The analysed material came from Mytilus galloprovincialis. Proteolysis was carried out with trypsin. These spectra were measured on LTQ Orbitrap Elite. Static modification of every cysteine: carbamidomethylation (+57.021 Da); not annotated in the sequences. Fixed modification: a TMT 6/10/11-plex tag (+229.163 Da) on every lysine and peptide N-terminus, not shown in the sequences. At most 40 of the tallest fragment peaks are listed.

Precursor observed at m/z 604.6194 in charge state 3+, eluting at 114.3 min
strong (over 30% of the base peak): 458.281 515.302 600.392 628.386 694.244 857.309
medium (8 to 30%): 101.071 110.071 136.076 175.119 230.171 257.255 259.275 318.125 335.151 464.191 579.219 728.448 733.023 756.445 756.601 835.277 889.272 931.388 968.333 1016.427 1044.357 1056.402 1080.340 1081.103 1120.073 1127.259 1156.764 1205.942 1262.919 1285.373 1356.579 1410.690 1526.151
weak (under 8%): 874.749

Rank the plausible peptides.
LDGLQAQYDDECR
Assignment confidence: 99%

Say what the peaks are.
y1 175.119, y2 335.151, y3 464.191, y4 579.219, y5 694.244, y6 857.309, y8 1056.402, b2 458.281, b3 515.302, b4 628.386, b5 756.445, y2-NH3 318.125, y7-NH3 968.333, a4 600.392, a5 728.448, Q immonium 101.071, Y immonium 136.076, cleaved tag 230.171

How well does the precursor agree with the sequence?
Calculated m/z: 604.6192; error: +0.3 ppm.